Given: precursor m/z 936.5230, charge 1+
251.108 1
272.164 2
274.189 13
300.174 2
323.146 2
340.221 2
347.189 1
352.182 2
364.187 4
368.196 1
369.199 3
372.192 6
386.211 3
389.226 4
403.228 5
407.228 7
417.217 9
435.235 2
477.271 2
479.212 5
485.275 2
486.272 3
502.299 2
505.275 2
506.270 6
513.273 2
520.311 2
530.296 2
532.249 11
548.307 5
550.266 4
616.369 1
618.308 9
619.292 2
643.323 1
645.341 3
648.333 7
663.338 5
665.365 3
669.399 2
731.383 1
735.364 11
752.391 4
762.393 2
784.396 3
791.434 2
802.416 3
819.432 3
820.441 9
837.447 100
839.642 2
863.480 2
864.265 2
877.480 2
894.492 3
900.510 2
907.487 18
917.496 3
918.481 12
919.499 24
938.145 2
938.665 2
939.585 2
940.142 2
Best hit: LASYLDRV
Assignment confidence: 0.99
Modifications: none | Explained intensity: 37% | Bonds covered: 6 of 7 | Protein: Keratin, type I cytoskeletal 18 (KRT18, P05783) | Protein's organism: Homo sapiens | Observed mass: 935.516 Da | Residues whose order the peaks leave open: L1-A2
Marked peaks: 274.189 (y2), 389.226 (y3), 502.299 (y4), 665.365 (y5), 752.391 (y6), 272.164 (b3), 435.235 (b4), 548.307 (b5), 663.338 (b6), 819.432 (b7), 485.275 (y4-NH3), 648.333 (y5-NH3), 735.364 (y6-NH3), 417.217 (b4-H2O), 530.296 (b5-H2O), 645.341 (b6-H2O), 802.416 (b7-NH3), 407.228 (a4), 520.311 (a5), 791.434 (a7), 918.481 (prec-H2O), 919.499 (prec-NH3), 364.187 (internal SYL), 479.212 (internal SYLD)

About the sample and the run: The sample is from Homo sapiens. The sample: material: pancreatic islets; clinical group: non-diabetic donor; treatment: none (untreated); extract: HLA class I-bound peptides (W6/32 immunoprecipitation). Was there a digestion step? No, the peptides were measured without protease treatment. Tandem mass spectra were obtained on timsTOF SCP.